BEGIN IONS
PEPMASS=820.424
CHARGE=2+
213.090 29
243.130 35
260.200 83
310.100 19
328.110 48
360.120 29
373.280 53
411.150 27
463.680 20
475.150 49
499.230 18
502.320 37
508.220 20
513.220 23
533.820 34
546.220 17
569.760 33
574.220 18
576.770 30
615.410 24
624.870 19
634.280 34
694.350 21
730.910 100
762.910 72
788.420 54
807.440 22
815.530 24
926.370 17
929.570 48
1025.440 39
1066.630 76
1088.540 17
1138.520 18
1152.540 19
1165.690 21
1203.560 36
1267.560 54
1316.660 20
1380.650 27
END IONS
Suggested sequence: DPDM(+15.99)VHNTVLELIK (prob. 0.99)
Chemical formula: C71H118N18O24S | Organism: Rattus norvegicus | Measured neutral mass: 1638.833 Da | Order taken from the database: I13-K14
Peak identities:
260.20: y2 +IK
373.28: y3 +L
502.32: y4 +E
615.41: y5 +L
815.53: y7 +TV
929.57: y8 +N
1066.63: y9 +H
533.82: y9(2+)
1165.69: y10 +V
762.91: y13(2+) +PDM(+15.99)
213.09: b2 +DP
328.11: b3 +D
475.15: b4 +M(+15.99)
574.22: b5 +V
926.37: b8 +HNT
463.68: b8(2+)
1025.44: b9 +V
513.22: b9(2+)
1138.52: b10 +L
569.76: b10(2+)
1267.56: b11 +E
634.28: b11(2+)
1380.65: b12 +L
730.91: y13-CH4SO(2+)
310.10: b3-H2O
411.15: b4-CH4SO
1203.56: b11-CH4SO
1316.66: b12-CH4SO
546.22: a5
788.42: p-CH4SO(2+)

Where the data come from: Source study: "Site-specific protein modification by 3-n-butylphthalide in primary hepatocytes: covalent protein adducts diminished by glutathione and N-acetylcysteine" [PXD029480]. Taxon: Rattus norvegicus. Primary rat hepatocyte proteins digested and analysed by LC-MS/MS on a Q Exactive HF-X to identify 3-OH-NBP-modified Cys, Lys and Ser sites. Protease used: trypsin. These spectra were measured on Q Exactive HF-X.